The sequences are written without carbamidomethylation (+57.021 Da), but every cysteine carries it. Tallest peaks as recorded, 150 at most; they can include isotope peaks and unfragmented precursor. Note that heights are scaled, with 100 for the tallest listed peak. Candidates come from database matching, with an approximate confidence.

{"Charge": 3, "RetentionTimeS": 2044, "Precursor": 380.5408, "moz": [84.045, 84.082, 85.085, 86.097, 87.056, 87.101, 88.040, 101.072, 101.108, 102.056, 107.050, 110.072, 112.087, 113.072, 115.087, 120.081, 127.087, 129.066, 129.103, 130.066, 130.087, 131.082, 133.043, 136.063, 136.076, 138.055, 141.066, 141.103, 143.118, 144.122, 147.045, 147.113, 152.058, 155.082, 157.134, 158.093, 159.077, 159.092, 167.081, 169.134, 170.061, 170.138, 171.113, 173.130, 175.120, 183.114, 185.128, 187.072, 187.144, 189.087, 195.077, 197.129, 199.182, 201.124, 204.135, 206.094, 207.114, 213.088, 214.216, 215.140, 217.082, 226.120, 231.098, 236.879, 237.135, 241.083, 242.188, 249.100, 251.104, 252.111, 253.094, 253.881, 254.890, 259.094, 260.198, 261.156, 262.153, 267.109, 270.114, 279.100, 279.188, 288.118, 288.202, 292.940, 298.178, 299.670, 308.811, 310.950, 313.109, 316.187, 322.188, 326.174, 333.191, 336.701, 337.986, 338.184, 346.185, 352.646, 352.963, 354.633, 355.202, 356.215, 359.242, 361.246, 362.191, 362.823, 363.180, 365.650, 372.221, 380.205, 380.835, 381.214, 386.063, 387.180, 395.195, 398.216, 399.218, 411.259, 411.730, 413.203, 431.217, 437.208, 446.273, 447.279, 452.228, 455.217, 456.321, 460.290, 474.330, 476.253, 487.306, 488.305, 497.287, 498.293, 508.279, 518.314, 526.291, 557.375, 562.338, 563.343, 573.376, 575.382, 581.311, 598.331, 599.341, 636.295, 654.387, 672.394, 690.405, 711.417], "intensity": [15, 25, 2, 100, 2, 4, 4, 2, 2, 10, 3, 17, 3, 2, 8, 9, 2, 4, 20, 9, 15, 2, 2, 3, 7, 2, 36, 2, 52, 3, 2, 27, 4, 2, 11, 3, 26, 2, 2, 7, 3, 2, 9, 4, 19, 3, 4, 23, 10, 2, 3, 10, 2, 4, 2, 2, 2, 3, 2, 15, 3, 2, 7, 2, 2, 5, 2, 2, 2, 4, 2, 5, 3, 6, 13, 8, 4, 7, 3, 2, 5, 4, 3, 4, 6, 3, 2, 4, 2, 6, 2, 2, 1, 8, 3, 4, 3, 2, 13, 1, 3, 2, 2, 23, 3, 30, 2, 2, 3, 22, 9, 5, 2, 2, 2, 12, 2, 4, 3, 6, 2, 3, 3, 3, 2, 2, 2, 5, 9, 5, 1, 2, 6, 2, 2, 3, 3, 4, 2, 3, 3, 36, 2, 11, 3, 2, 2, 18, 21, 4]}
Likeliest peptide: GLEEITVHNK, 99%
Molecular formula: C49H82N14O17; Precursor mass error: +2.0 ppm; Protein match: Kinesin-like protein KIF11 (KIF11, P52732); Position in protein: 198-207; Taxon: Homo sapiens; Order taken from the database: G1-L2
Explained peaks: immonium E-18 (84.05) | immonium K-17 (84.08) | immonium K-17 iso1 (85.09) | immonium L/I (86.10) | immonium N (87.06) | immonium L/I iso1 (87.10) | immonium K (101.11) | immonium E (102.06) | immonium H (110.07) | y1-18 (129.10) | y1-17 (130.09) | y2(2+) (131.08) | a2 (143.12) | a2 iso1 (144.12) | y1 (147.11) | b2 (171.11) | y2 (261.16) | y5(2+) (299.67) | internal TVH (338.18) | y6(2+) (356.22) | y3-18 (380.21) | y3 (398.22) | y3 iso1 (399.22) | y7-18(2+) (411.73) | internal TVHN (452.23) | y8-18(2+) (476.25) | y4 (497.29) | y4 iso1 (498.29) | y5-17 (581.31) | y5 (598.33) | y6 (711.42)

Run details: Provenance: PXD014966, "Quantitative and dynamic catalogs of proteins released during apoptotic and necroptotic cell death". The sample originates from Homo sapiens. Digestion enzyme: trypsin. Fragmentation by HCD.